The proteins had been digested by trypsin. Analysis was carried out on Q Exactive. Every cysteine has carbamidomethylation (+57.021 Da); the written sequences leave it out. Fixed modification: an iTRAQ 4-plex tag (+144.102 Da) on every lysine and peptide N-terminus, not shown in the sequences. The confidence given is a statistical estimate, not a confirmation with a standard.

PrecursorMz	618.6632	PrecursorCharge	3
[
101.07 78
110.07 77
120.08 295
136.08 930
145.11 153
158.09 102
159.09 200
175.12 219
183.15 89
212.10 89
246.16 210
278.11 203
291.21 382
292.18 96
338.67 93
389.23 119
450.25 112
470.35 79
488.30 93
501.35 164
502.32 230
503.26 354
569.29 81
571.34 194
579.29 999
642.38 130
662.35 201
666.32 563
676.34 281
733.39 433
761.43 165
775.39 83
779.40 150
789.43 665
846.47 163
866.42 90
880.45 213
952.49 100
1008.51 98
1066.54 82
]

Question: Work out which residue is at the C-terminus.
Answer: It is arginine (R).

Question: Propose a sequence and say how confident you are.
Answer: LMLCALQTIYGAEAR
Probability: 99%
Other candidates: nothing close

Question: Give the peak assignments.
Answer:
101.07 immonium Q
136.08 immonium Y
145.11 cleaved tag
158.09 y1-NH3
175.12 y1
246.16 y2
389.23 b2
502.32 b3
503.26 y5
662.35 b4
666.32 y6
733.39 b5
779.40 y7
846.47 b6
880.45 y8
1008.51 y9

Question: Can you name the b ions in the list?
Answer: b2, b3, b4, b5 and b6.

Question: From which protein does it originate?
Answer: Succinate dehydrogenase [ubiquinone] flavoprotein subunit, mitochondrial (Sdha, Q8K2B3), residues 571 to 585.

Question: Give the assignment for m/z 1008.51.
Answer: m/z 1008.51 is identified as y9, representing the last 9 residues (QTIYGAEAR), charge 1+.

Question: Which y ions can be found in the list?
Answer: y1, y2, y5, y6, y7, y8 and y9.